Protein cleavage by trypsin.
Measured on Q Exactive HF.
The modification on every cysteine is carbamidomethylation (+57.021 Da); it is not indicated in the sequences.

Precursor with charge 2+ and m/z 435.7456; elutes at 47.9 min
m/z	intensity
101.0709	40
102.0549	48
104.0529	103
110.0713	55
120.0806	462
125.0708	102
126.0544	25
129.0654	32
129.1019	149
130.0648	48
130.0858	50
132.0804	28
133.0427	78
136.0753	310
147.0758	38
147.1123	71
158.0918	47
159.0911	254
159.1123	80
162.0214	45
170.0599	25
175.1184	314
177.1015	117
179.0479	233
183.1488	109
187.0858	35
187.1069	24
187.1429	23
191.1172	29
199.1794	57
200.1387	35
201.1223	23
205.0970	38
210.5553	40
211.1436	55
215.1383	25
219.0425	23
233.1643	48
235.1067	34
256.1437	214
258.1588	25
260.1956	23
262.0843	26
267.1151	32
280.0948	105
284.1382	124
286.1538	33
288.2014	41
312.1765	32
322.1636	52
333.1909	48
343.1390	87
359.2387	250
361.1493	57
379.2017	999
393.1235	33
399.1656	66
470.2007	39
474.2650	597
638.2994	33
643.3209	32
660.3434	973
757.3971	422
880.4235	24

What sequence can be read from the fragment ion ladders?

Precursor neutral mass is 869.477 Da (m/z 435.7456, charge state 2+).

y series, C-terminal end first, starting from the mass of water plus a proton (19.018):
y1 175.1184: +156.1006 = R
y2 288.2014: +113.0830 = L/I
y3 359.2387: +71.0373 = A
y4 474.2650: +115.0263 = D
y5 660.3434: +186.0784 = W
y6 757.3971: +97.0537 = P
Final y -> MH+: 113.09 = L/I

The peptide matched here is IPWDALR; its mass is calculated as 869.476 Da. The steps do not tell L from I, so the letters chosen there are not shown by the ladders.

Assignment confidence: almost certain
Fragment ions: y1-NH3 158.0918; immonium W 159.0911; y1 175.1184; a2 183.1488; b2 211.1436; PW-CO internal 256.1437; PW internal 284.1382; y2 288.2014; y5-NH3++ 322.1636; y3 359.2387; y6++ 379.2017; PWD internal 399.1656; PWDA internal 470.2007; y4 474.2650; y5-NH3 643.3209; y5 660.3434; y6 757.3971